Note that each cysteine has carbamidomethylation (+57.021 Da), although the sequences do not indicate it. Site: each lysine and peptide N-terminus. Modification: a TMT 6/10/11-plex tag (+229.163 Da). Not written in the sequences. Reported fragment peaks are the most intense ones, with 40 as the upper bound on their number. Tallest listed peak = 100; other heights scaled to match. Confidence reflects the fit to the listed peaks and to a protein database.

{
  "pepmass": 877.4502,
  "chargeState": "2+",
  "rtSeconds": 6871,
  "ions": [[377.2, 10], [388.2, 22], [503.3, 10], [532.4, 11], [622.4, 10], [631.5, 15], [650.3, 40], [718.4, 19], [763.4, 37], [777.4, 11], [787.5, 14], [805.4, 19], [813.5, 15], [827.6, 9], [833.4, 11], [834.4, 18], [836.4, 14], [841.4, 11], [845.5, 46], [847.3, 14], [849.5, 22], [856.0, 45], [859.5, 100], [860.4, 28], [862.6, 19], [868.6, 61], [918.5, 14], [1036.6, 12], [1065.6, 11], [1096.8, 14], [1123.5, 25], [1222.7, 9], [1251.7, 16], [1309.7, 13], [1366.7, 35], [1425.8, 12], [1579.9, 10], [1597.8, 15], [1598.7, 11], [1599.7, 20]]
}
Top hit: SQSVSSLFGEDNVR
Match confidence: high
Monoisotopic mass: 1752.8845 Da | Intensity explained: 40% | Cleavages seen: 10 of 13 | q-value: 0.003 | Protein match: BRI3-binding protein (Bri3bp, Q8BXV2) | Taxon: Mus musculus | Observed mass: 1752.886 Da | Residues whose order the peaks leave open: S1-Q2, G9-E10, N12-V13
Peak labels: y3+ 388.2; y4+ 503.3; b3+ 532.4; b4+ 631.5; b5+ 718.4; a6+ 777.4; b6-H2O+ 787.5; b6+ 805.4; y7+ 836.4; precursor-H2O++ 868.6; b7+ 918.5; y9+ 1036.6; b8+ 1065.6; y10+ 1123.5; y11+ 1222.7; b10+ 1251.7; y12+ 1309.7; b11+ 1366.7; b13+ 1579.9

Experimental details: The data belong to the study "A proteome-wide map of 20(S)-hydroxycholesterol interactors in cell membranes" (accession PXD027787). This sample is of Mus musculus origin. Conditions of this sample: strain: NIH3T3; material: cell lysate; extract: biotinylated 20(S)-hydroxycholesterol probe pulldown; method: TMT6plex labelling, real-time search. Digested with trypsin. MS2 fragmentation method: CID. Fragment m/z values are accurate only to about 0.5.